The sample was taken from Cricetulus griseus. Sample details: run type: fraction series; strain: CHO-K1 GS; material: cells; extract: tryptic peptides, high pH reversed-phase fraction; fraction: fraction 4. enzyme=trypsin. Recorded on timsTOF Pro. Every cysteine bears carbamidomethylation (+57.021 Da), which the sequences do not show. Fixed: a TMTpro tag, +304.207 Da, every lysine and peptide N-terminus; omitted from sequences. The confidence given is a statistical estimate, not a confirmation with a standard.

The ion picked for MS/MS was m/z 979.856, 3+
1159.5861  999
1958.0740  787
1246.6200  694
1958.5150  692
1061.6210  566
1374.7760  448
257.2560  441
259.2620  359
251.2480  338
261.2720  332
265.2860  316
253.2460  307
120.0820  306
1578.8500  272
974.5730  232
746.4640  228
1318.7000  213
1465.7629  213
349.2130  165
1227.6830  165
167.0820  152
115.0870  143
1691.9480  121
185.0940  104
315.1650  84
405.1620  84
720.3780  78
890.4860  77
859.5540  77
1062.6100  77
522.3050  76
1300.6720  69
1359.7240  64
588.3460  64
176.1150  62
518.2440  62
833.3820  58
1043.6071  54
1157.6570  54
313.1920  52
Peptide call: QITVIDSPCFIISPCNSSAALALR
Confidence: 0.90
Modifications: only the fixed ones | Matched intensity: 44% | Backbone bonds with an ion: 9 of 23 | Protein match: Guanine nucleotide-binding protein-like 3 (Gnl3, A0A9J7F2E1) | Residues: 295-318 | Organism: Cricetulus griseus | Residues whose order the peaks leave open: Q1-V4, P8-C9, P14-R24
Explained peaks:
m/z 120.08: Imm-F
m/z 405.16: internal PCF
m/z 518.24: internal PCFI
m/z 746.46: b4
m/z 859.55: b5
m/z 974.57: b6
m/z 1043.61: b7-H2O
m/z 1061.62: b7
m/z 1159.59: y11
m/z 1246.62: y12
m/z 1300.67: b9-H2O
m/z 1318.70: b9
m/z 1359.72: y13
m/z 1465.76: b10
m/z 1578.85: b11
m/z 1691.95: b12